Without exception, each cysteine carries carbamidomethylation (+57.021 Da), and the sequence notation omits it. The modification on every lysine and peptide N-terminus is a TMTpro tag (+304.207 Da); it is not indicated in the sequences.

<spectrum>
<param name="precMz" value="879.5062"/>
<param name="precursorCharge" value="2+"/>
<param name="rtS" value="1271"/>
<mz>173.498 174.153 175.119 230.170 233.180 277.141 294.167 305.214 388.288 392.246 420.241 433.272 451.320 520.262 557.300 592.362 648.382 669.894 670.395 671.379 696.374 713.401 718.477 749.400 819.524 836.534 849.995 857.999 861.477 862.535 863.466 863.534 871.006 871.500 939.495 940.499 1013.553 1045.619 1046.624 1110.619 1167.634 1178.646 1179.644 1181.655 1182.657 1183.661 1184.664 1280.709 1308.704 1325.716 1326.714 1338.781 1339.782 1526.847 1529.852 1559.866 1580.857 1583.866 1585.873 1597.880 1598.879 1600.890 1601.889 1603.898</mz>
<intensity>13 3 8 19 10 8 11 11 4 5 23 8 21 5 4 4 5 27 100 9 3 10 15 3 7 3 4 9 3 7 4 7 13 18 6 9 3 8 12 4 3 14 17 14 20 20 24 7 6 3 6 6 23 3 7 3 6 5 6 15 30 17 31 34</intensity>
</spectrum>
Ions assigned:
y1 +K: 451.320
y4 +PGI: 718.477
y5 +T: 819.524
y7 +PE: 1045.619
y9 +HR: 1338.781
y9++: 669.894
b1 +D: 420.241
b2 +H: 557.300
b3 +R: 713.401
b5 +PE: 939.495
y8-H2O++: 592.362
b3-NH3: 696.374
a1: 392.246
intact tag: 305.214
Peptide call: DHRPETPGIK, strong, 90%
Modified residues: only the fixed ones; Formula: C65[13C]14H130N18[15N]4O22; Monoisotopic mass: 1757.0081 Da; Intensity explained: 20%; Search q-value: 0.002; Protein match: Pleckstrin and Sec7 domain containing 3 (Psd3, A0A8I5Y8H6); Species: Rattus norvegicus; Order not fixed by the main ion series: P4-E5, P7-I9

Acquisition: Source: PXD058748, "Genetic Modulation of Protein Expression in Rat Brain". Species sampled: Rattus norvegicus. Sample conditions: material: whole brain. Proteins were cut into peptides with trypsin. Instrument = Orbitrap Fusion; fragmentation = HCD.